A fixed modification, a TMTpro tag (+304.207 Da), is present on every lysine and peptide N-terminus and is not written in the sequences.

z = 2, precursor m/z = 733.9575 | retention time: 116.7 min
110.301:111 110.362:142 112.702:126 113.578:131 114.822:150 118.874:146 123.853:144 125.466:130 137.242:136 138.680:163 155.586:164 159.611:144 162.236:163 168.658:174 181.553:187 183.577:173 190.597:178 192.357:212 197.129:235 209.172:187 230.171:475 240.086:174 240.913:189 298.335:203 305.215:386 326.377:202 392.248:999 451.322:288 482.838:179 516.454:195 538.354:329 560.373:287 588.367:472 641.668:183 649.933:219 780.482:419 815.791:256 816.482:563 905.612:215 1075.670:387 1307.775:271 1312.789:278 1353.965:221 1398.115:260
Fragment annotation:
- y_1 +K, 451.322
- y_2 +S, 538.354
- y_4 +EL, 780.482
- y_7 +PVV, 1075.670
- b_1 +S, 392.248
- b_3 +PV, 588.367
- b_5 +VE, 816.482
- a_3, 560.373
- cleaved tag, 305.215
Putative peptide: SPVVELSK
Reliability: 99%
Modified residues: only the fixed ones; Chemical formula: C54[13C]14H117N11[15N]4O19; Matched intensity: 38%; Backbone bonds with an ion: 6 of 7; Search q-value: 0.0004; Organism: Mus musculus; Order not fixed by the main ion series: P2-V3

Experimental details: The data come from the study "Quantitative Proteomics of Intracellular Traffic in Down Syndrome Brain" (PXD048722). organism=Mus musculus. Experimental condition: strain: Ts65Dn x B6C3F1 offspring; material: cerebral cortex synaptic fraction; extract: Triton-insoluble synaptic fraction. Proteins were proteolysed with trypsin. Instrument | Orbitrap Fusion.